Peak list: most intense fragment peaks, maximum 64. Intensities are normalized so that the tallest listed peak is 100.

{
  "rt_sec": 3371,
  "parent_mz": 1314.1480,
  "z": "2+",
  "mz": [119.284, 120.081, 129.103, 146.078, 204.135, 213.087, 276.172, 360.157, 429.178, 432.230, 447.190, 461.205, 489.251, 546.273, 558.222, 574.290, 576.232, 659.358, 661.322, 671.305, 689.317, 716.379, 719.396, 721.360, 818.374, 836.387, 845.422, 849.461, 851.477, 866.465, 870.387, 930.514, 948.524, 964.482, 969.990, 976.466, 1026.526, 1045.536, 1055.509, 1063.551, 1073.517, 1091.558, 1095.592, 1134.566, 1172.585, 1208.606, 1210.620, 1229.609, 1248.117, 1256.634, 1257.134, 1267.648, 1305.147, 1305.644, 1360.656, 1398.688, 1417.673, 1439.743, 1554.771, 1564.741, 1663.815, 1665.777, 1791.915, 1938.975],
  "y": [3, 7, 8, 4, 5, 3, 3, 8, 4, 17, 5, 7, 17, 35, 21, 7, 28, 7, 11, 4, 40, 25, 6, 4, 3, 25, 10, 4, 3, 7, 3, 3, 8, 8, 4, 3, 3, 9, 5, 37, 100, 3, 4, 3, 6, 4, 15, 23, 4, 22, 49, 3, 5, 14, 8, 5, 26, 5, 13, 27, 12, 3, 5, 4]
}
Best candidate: DPFSEIFKVFGMGVPMEGLGGPMGK - secure
PTMs: none
Formula: C120H183N27O33S3
Cleavages seen: 22 of 24
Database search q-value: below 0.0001
Precursor neutral mass: 2626.281 Da
Residues whose order the peaks leave open: P22-M23, G24-K25
Peak identities:
y11	1073.52
y24^2 isotope	1257.13
b6	689.32
b9	1063.55
y6	546.27
b5	576.23
y16	1564.74
y15	1417.67
y8	716.38
b7	836.39
y13	1229.61
y24^2	1256.63
b5-18	558.22
y5	489.25
y4	432.23
b10	1210.62
prec-17^2	1305.64
b14	1554.77
y17	1663.82
a6	661.32
y9	845.42
b9-18	1045.54
b8	964.48
y14	1360.66
b3	360.16
y1-18	129.10
internal PFSE	461.21
y7	659.36
imm F	120.08
internal PFSEI	574.29
y12	1172.59
y18	1791.92
y11-18	1055.51
y2	204.14
b12	1398.69
prec-18^2	1305.15
b4	447.19
b6-18	671.31
y19	1938.98
b4-18	429.18
y19^2	969.99
internal PFSEIF	721.36
y24-17^2	1248.12
b7-18	818.37
b11	1267.65
y10	976.47
internal FK	276.17
b2	213.09
y22^2	1134.57
y20^2	1026.53

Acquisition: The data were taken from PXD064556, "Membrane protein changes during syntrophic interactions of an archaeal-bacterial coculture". The study covers Nitratidesulfovibrio vulgaris str. Hildenborough and Methanococcus maripaludis S2. Cleaved with trypsin. MS/MS on Orbitrap Exploris 480, fragmentation by HCD.